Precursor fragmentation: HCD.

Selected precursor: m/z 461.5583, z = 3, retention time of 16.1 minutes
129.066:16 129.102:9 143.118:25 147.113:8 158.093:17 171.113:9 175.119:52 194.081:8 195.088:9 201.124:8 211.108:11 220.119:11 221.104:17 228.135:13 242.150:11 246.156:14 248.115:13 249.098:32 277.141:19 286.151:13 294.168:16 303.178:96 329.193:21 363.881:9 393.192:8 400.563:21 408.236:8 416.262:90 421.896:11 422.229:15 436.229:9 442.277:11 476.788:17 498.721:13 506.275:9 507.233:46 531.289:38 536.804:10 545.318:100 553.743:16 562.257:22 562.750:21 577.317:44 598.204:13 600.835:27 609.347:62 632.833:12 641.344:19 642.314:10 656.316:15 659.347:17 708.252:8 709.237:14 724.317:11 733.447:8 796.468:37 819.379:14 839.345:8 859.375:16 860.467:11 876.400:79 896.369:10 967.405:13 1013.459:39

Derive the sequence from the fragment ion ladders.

With m/z 461.5583 and charge 3+, the precursor has a neutral mass of 1381.653 Da.

y-ion ladder, read starting at the C-terminus, from H2O plus a proton (19.018):
y1 175.119: +156.101 = R
y2 246.156: +71.037 = A
y3 303.178: +57.022 = G
y4 416.262: +113.084 = L/I
y5 531.289: +115.027 = D
y6 659.347: +128.058 = Q
y7 819.379: +160.032 = C(+57.02)
y8 876.400: +57.021 = G
y9 1013.459: +137.059 = H
The last y ion falls 369.20 short of MH+, which corresponds to a stretch that the mass alone does not identify

Reading from the N-terminal end, the b series starts at a proton (1.007):
b 129.066: +128.059 = a gap that fits Q, or A + G (order open)
b 242.150: +113.084 = L/I
b 724.317: +482.167 = a stretch that the mass alone does not identify
b 967.405: +243.088 = a gap that fits D + Q, or E + N, or G + W (order open)

Between the cleavages of b 242.150 and y 1013.459, by the precursor mass: 128.06 = Q

These singly charged ions give only part of the sequence: [128.059]LQHGC[Carbamidomethyl]QDLGAR. L stands for leucine or isoleucine, which have the same mass.

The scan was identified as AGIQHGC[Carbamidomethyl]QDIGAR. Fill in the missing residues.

128.059 = AG (calculated 128.059)
Calculated mass 1381.652 Da; observed 1381.653 Da.

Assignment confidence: confident, 99%
Identified fragments: 129.066 -> b2 | 143.118 -> int GI-CO | 158.093 -> y1-NH3 | 171.113 -> int GI | 175.119 -> y1 | 195.088 -> int HG | 242.150 -> b3 | 246.156 -> y2 | 286.151 -> y3-NH3 | 303.178 -> y3 | 416.262 -> y4 | 436.229 -> int GIQH | 498.721 -> y9-NH3²⁺ | 507.233 -> y9²⁺ | 531.289 -> y5 | 562.257 -> y10-H2O²⁺ | 562.750 -> y10-NH3²⁺ | 656.316 -> y12²⁺ | 659.347 -> y6 | 724.317 -> b7 | 819.379 -> y7 | 859.375 -> y8-NH3 | 876.400 -> y8 | 967.405 -> b9 | 1013.459 -> y9